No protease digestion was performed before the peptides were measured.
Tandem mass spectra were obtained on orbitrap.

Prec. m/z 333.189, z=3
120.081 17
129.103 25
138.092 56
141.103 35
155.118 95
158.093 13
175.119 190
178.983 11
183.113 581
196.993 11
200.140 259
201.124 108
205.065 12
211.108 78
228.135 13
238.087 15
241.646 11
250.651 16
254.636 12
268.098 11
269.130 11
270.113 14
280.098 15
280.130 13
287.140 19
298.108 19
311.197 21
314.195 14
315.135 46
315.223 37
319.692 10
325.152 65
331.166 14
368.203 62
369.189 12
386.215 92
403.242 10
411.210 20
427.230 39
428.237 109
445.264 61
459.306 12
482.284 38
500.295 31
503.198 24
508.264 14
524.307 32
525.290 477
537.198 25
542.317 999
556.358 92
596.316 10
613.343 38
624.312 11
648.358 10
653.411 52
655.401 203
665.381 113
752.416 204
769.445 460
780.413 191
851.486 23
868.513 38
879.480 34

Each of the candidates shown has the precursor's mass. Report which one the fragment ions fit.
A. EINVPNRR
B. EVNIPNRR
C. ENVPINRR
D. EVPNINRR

Chosen: B (EVNIPNRR).

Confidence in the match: 0.99
Ions assigned:
- y1-17, 158.093
- y1, 175.119
- internal-NI-28, 200.140
- a2, 201.124
- b2-18, 211.108
- internal-NI, 228.135
- y2-17, 314.195
- y5-17(2+), 319.692
- b3-18, 325.152
- internal-PNR, 368.203
- y3-17, 428.237
- y3, 445.264
- y4-18, 524.307
- y4-17, 525.290
- y4, 542.317
- y5, 655.401
- y6-17, 752.416
- y6, 769.445
- y7-17, 851.486
- y7, 868.513